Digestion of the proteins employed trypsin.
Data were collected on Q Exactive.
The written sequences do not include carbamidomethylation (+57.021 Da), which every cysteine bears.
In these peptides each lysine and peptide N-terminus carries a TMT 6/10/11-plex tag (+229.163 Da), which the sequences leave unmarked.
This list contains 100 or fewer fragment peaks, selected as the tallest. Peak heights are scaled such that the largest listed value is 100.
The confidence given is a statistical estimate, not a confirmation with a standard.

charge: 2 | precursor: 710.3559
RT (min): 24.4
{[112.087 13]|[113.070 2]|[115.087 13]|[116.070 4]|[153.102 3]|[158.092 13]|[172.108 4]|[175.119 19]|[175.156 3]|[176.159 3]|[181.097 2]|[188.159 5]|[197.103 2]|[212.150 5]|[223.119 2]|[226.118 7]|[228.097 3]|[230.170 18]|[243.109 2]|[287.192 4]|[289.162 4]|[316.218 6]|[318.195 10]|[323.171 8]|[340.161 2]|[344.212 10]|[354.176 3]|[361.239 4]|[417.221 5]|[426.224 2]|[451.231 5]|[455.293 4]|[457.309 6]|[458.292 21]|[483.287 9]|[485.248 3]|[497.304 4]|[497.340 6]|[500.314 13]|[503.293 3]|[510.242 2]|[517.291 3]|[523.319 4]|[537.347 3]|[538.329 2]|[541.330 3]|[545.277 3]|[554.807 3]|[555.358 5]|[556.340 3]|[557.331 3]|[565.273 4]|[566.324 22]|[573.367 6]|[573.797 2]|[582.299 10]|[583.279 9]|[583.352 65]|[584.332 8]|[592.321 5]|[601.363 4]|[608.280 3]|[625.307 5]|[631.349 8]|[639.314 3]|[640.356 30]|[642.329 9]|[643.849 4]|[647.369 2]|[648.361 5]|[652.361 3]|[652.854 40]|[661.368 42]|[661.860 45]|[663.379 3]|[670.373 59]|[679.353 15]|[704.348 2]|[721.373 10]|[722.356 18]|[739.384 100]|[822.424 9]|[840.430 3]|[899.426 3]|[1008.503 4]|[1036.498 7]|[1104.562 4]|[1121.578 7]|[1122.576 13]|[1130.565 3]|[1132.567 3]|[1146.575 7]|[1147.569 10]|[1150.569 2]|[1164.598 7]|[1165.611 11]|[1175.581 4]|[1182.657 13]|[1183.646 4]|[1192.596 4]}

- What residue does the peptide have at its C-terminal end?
  Arginine, i.e. R.

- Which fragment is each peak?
  175.119  y(1)
289.162  y(3)
417.221  y(4)
545.277  y(5)
642.329  y(6)
739.384  y(7)
287.192  b(1)
344.212  b(2)
500.314  b(3)
158.092  y(1)-NH3
625.307  y(6)-NH3
722.356  y(7)-NH3
822.424  y(8)-H3PO4
483.287  b(3)-NH3
583.352  b(4)-H3PO4
517.291  b(8)-H3PO4++
316.218  a(2)
661.368  precursor-H3PO4++
243.109  int(QGG)
323.171  int(PPQ)
354.176  int(PQQ)
451.231  int(PPQQ)
565.273  int(PPQQGG)
112.087  imm. R-NH3
230.170  cleaved tag

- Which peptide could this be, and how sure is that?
  GGRT[+79.9663]PPQQGGR (99%)

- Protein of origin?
  Coiled-coil domain-containing protein 9 (CCDC9, Q9Y3X0), residues 92 to 102.